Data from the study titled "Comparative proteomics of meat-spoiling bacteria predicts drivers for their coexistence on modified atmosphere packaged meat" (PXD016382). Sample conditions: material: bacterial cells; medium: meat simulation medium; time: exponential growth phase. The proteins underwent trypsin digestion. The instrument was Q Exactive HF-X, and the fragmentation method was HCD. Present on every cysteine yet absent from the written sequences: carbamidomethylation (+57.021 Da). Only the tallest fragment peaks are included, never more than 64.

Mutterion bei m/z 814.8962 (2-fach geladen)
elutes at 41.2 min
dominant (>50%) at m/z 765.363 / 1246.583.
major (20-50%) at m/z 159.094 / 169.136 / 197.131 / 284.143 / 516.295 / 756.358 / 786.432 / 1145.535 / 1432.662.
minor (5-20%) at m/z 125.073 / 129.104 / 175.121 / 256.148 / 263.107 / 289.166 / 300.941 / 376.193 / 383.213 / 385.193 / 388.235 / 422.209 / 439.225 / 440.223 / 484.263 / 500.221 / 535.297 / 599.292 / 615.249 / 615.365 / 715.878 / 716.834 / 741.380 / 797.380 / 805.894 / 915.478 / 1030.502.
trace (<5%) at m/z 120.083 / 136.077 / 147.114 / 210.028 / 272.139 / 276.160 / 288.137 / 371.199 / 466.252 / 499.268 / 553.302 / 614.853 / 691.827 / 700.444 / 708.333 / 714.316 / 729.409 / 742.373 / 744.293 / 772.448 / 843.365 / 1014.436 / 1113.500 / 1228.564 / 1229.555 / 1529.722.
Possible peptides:
  VPWTDDEGNVQVNR: 0.99
Bonds covered: 13 of 13 | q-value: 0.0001 | Species: Carnobacterium maltaromaticum | Order not fixed by the main ion series: none
Assignments:
175.121,y1
289.166,y2
388.235,y3
516.295,y4
615.365,y5
729.409,y6
786.432,y7
915.478,y8
1030.502,y9
1145.535,y10
1246.583,y11
1432.662,y12
716.834,y12++
1529.722,y13
765.363,y13++
197.131,b2
383.213,b3
484.263,b4
599.292,b5
714.316,b6
843.365,b7
1014.436,b9
1113.500,b10
272.139,y2-NH3
499.268,y4-NH3
1228.564,y11-H2O
1229.555,y11-NH3
756.358,y13-H2O++
466.252,b4-H2O
169.136,a2
805.894,parent-H2O++
256.148,internal-PW-CO
284.143,internal-PW
288.137,internal-WT
385.193,internal-PWT
500.221,internal-PWTD
615.249,internal-PWTDD
744.293,internal-PWTDDE
159.094,imm(W)